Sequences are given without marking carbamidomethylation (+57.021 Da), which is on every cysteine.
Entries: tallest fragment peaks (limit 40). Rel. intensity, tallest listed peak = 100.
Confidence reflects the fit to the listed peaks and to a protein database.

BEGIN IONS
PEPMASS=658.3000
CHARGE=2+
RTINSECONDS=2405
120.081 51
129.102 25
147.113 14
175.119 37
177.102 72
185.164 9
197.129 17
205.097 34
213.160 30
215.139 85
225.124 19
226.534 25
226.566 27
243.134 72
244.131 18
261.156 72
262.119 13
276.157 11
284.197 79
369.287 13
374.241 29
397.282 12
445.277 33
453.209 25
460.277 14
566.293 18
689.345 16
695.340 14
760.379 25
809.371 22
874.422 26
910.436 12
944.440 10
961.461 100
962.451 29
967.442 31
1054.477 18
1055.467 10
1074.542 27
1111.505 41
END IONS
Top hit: GFGSGTNELYDR (firm, 99%)
Calculated mass: 1314.5840 Da
Precursor error: +1.1 ppm
Intensity explained: 31%
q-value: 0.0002
Measured neutral mass: 1314.585 Da
Peak labels: 175.119 -> y1 | 453.209 -> y3 | 566.293 -> y4 | 695.340 -> y5 | 809.371 -> y6 | 910.436 -> y7 | 967.442 -> y8 | 1054.477 -> y9 | 1111.505 -> y10 | 205.097 -> b2 | 262.119 -> b3 | 177.102 -> a2 | 120.081 -> immonium F
Probable second peptide in the scan: ELISNANDALEK/2 at m/z 658.84, with 147.113 -> y1 | 243.134 -> b2 | 276.157 -> y2 | 460.277 -> y4 | 689.345 -> y6 | 760.379 -> y7 | 874.422 -> y8 | 961.461 -> y9 | 1074.542 -> y10

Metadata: The sample material stems from Fomitopsis pinicola. Cleavage enzyme: trypsin. Instrument for these spectra: Orbitrap Exploris 480.